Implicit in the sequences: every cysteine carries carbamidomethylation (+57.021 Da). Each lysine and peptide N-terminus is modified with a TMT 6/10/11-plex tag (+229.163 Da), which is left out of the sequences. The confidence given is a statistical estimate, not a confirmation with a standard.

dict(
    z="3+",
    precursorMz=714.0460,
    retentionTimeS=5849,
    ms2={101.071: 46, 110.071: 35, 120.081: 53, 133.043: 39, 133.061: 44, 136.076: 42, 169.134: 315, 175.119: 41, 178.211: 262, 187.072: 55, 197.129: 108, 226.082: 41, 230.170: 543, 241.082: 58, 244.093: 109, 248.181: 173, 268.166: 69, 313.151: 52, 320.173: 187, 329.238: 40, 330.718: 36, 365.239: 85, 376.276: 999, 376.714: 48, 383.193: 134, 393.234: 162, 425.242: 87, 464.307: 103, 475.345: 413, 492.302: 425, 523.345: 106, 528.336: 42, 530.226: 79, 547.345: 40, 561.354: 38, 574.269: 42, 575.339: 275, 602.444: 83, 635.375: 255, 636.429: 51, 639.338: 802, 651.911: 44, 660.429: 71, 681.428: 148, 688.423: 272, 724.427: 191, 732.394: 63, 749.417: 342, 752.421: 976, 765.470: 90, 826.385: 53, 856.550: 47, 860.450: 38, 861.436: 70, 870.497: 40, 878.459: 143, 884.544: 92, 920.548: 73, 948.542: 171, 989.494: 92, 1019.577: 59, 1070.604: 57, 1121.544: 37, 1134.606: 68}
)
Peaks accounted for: 376.276 is y1 +K, 475.345 is y2 +V, 635.375 is y3 +C, 749.417 is y4 +N, 878.459 is y5 +E, 1121.544 is y7 +DQ, 393.234 is b1 +Y, 492.302 is b2 +V, 639.338 is b3 +M(ox), 752.421 is b4 +L, 948.542 is b6 +PV, 1019.577 is b7 +A, 1134.606 is b8 +D, 732.394 is y4-NH3, 860.450 is y5-H2O, 861.436 is y5-NH3, 989.494 is y6-NH3, 575.339 is b3-CH4SO, 688.423 is b4-CH4SO, 884.544 is b6-CH4SO, 1070.604 is b8-CH4SO, 365.239 is a1, 464.307 is a2, 724.427 is a4, 920.548 is a6, 169.134 is PV-CO internal, 187.072 is AD internal, 197.129 is PV internal, 244.093 is DQ internal, 268.166 is PVA internal, 383.193 is PVAD internal, 101.071 is Q immonium, 133.043 is C(cam) immonium, 136.076 is Y immonium, 230.170 is whole tag
Top hit: YVM(ox)LPVADQENCVK
Match confidence: 0.99
Modifications: oxidation on M3
Formula: C88[13C]8H156N20[15N]2O28S2
Mass error: +2.4 ppm
Backbone bonds with an ion: 12 of 13
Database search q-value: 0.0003
Order not fixed by the main ion series: P5-V6

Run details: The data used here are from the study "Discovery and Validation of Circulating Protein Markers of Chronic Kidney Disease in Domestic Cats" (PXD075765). The biological source of the sample is Felis catus. Protease used: trypsin. The experiment used Orbitrap Fusion Lumos as its mass spectrometer.